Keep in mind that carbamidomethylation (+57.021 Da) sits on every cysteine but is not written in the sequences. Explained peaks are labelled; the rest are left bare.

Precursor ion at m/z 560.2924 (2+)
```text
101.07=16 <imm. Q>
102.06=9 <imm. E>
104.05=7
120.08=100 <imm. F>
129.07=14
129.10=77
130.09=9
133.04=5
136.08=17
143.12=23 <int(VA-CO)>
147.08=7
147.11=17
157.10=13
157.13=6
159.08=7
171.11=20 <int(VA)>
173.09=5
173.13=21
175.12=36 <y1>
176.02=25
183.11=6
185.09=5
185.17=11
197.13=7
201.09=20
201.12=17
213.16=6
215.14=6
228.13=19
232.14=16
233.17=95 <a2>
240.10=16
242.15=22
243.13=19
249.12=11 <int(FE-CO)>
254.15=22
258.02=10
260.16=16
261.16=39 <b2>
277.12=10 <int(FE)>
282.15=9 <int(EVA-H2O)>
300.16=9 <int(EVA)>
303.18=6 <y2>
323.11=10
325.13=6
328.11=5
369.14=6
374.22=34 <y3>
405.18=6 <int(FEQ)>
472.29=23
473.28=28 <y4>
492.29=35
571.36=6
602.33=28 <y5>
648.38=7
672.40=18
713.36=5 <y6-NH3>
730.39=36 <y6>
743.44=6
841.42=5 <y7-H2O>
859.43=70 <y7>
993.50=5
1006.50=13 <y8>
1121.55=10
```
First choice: LFEQEVAQR
Posterior probability: 0.99
Also possible: -
Mods: none
Theoretical neutral mass: 1118.5720 Da
Bonds covered: 8 of 8
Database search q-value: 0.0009
Source protein: Histone-lysine N-methyltransferase SETD2 (Setd2, E9Q5F9)
Position in protein: 2097-2105
Residues the ladder does not order: none

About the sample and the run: Taxon: Mus musculus. Protease: trypsin. Mass spectrometer: Q Exactive HF. Processing: isotope clusters collapsed and converted to charge 1; other peaks left as measured.